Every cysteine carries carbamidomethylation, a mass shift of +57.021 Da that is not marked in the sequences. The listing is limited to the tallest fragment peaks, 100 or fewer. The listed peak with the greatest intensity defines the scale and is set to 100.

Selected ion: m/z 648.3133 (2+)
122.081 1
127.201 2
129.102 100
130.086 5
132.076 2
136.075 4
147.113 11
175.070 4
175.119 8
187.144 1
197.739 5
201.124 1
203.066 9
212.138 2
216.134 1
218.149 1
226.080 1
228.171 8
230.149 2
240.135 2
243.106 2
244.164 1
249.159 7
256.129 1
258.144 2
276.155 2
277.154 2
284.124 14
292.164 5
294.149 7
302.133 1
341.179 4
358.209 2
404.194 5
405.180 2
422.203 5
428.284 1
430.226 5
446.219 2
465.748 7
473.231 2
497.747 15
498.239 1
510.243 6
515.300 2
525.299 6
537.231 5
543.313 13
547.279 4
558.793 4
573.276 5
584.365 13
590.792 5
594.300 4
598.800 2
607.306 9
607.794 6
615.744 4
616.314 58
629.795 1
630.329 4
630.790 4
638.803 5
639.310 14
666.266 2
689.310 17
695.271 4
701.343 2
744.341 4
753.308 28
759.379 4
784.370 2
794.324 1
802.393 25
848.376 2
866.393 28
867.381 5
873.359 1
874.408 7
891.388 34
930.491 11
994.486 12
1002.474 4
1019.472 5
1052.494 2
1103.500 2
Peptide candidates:
1) DSVKISEDQM[+15.9949]K (0.99)
Theoretical neutral mass: 1294.6075 Da
Mass error: +3.5 ppm
Matched intensity: 69%
Observed mass: 1294.612 Da
Order not fixed by the main ion series: none
Peak labels: 147.113 y1 | 294.149 y2 | 422.203 y3 | 537.231 y4 | 666.266 y5 | 753.308 y6 | 866.393 y7 | 994.486 y8 | 497.747 y8 2+ | 547.279 y9 2+ | 590.792 y10 2+ | 203.066 b2 | 302.133 b3 | 430.226 b4 | 543.313 b5 | 759.379 b7 | 874.408 b8 | 1002.474 b9 | 129.102 y1-H2O | 130.086 y1-NH3 | 230.149 y2-CH4SO | 358.209 y3-CH4SO | 404.194 y3-H2O | 405.180 y3-NH3 | 473.231 y4-CH4SO | 689.310 y6-CH4SO | 802.393 y7-CH4SO | 848.376 y7-H2O | 930.491 y8-CH4SO | 465.748 y8-CH4SO 2+ | 558.793 y10-CH4SO 2+ | 284.124 b3-H2O | 525.299 b5-H2O | 175.070 a2 | 616.314 p-CH4SO 2+ | 639.310 p-H2O 2+ | 428.284 int(SVKI)

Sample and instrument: Protein digestion was performed with trypsin. Tandem mass spectra were obtained by HCD.